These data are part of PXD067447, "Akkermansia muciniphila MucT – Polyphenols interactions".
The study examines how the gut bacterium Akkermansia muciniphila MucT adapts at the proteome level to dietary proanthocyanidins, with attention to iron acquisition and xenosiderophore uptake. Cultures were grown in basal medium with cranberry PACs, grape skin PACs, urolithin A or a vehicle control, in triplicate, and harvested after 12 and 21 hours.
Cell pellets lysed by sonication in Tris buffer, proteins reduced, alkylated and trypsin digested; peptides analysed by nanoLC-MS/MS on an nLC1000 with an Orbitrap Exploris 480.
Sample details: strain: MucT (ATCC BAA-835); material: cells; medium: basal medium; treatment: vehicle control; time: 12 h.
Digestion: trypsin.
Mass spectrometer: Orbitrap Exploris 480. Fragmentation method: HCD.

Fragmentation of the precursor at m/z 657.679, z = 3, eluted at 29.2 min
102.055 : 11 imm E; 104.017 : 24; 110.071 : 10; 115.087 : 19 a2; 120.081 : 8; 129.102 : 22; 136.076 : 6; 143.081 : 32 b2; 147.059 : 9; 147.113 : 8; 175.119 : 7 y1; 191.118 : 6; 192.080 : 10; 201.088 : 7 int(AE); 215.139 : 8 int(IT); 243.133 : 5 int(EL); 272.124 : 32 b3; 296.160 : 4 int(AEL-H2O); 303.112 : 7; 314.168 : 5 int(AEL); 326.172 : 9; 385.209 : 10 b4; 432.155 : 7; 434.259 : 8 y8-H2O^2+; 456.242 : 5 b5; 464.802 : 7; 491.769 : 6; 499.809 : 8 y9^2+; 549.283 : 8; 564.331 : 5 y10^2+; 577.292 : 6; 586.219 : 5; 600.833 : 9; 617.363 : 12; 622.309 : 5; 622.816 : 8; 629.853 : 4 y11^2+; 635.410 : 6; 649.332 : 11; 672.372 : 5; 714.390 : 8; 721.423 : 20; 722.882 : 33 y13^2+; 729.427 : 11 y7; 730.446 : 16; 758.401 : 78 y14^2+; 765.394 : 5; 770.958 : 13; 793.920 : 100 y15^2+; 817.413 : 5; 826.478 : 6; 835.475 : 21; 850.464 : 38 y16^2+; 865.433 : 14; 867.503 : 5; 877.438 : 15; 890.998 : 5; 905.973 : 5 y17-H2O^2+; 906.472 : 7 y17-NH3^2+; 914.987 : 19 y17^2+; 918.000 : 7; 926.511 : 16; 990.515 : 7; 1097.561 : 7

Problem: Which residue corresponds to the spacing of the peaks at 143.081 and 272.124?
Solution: The distance between the peaks is 129.043, which fits the residue mass of glutamate (E), 129.043.

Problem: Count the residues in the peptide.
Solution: Peptide length = 19 residues.

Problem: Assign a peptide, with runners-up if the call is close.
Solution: AAELAAEGMELRPITVSGR
Assignment confidence: fairly high, 90%
Probable co-eluting peptide: AFDDHIELSLR, 2+, precursor 658.34. Ions: 617.36 = y5, 730.45 = y6, 867.50 = y7, 1097.56 = y9